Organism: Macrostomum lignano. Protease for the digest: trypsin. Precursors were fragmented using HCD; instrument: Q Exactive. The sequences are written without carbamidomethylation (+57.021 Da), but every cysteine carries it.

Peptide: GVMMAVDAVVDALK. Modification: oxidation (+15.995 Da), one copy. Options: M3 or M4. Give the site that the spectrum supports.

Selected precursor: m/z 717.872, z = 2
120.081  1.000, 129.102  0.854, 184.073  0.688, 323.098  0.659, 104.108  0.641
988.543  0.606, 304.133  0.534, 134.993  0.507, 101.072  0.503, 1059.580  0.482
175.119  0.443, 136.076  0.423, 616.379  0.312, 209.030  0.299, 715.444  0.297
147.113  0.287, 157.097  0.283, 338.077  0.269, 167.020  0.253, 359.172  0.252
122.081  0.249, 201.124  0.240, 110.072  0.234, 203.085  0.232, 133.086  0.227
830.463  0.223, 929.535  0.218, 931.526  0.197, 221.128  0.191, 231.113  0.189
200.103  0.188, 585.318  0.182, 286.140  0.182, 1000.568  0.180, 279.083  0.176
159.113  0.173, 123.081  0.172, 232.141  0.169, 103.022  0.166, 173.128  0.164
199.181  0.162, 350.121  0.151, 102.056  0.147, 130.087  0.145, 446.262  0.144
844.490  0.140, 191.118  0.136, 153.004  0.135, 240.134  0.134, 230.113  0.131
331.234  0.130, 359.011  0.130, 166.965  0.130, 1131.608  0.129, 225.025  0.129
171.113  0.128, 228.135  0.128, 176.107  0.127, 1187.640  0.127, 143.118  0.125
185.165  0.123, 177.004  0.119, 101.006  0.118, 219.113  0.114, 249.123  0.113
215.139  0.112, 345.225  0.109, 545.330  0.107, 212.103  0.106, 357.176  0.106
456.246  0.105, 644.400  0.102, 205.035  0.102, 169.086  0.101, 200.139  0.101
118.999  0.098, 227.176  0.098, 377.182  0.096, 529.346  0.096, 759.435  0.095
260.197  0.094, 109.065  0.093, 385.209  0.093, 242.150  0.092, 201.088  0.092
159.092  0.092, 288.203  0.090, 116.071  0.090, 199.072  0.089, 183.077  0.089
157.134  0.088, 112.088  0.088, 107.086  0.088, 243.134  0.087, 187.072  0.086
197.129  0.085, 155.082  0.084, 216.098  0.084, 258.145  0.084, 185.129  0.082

The modification lies on M3, hence GVM(+15.99)MAVDAVVDALK. Looking at b3 at 304.133 and y11 at 1131.608, the match is with M3, not with M4.

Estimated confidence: confident
Labelled peaks: 147.11 [y1] | 260.20 [y2] | 331.23 [y3] | 446.26 [y4] | 545.33 [y5] | 644.40 [y6] | 830.46 [y8] | 929.54 [y9] | 1000.57 [y10] | 1131.61 [y11] | 157.10 [b2] | 304.13 [b3] | 130.09 [y1-NH3] | 240.13 [b3-CH4SO] | 129.10 [a2]